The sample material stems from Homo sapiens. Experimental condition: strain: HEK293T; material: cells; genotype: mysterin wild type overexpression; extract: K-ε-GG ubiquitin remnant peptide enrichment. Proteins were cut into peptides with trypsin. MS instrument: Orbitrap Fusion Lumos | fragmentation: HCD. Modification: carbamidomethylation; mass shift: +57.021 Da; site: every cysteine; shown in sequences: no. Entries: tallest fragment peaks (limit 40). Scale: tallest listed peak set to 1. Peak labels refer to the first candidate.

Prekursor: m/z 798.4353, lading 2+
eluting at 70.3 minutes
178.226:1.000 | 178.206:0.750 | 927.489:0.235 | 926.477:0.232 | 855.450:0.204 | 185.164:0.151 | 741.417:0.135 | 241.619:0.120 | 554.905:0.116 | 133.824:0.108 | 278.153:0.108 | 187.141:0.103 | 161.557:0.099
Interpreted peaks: 926.477 (y8); 855.450 (y7); 185.164 (a2); 741.417 (b6); 278.153 (y2)
Peptide matches:
  VLTNK[GG]ASVMLFMK | 90%
PTMs: a diglycine remnant of ubiquitin on K5 | Molecular formula: C71H122N18O19S2 | Monoisotopic mass: 1594.8575 Da | Intensity explained: 25% | Cleavages seen: 3 of 12 | Protein match: Glutaredoxin-3 (GLRX3, O76003) | Protein positions: 241-253 | Precursor neutral mass: 1594.856 Da | Order not fixed by the main ion series: V1-K5, S7-F11, M12-K13